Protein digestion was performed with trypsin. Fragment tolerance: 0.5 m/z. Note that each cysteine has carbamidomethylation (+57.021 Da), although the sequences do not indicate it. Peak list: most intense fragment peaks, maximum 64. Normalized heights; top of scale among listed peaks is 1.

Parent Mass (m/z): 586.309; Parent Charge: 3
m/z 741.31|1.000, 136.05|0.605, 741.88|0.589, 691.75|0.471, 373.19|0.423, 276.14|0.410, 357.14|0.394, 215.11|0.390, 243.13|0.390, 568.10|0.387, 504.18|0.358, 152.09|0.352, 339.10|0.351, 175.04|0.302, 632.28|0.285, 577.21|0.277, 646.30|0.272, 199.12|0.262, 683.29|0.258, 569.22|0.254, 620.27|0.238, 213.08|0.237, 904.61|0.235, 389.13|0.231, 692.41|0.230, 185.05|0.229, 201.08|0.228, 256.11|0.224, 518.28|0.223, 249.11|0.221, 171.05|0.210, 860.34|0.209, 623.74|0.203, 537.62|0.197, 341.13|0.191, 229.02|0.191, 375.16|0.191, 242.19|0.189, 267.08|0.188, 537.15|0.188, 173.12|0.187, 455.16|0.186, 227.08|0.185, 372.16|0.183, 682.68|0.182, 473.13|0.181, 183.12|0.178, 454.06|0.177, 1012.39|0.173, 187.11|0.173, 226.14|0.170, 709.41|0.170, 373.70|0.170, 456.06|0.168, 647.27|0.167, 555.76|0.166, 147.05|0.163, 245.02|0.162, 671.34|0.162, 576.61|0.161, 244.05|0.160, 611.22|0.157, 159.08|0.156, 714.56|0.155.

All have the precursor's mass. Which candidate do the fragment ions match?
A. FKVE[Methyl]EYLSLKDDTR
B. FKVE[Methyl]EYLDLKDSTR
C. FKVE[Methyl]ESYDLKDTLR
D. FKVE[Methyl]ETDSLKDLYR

Option C, FKVE[Methyl]ESYDLKDTLR. b and y ions matched: 10 for A, 10 for B, 15 for C and 10 for D.

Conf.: 85%
Identified fragments: 175.04 y1 | 389.13 y3 | 504.18 y4 | 632.28 y5 | 373.19 y6++ | 860.34 y7 | 555.76 y9++ | 620.27 y10++ | 691.75 y11++ | 741.31 y12++ | 276.14 b2 | 375.16 b3 | 518.28 b4 | 1012.39 b8 | 372.16 y3-NH3 | 357.14 b3-H2O | 136.05 Y immonium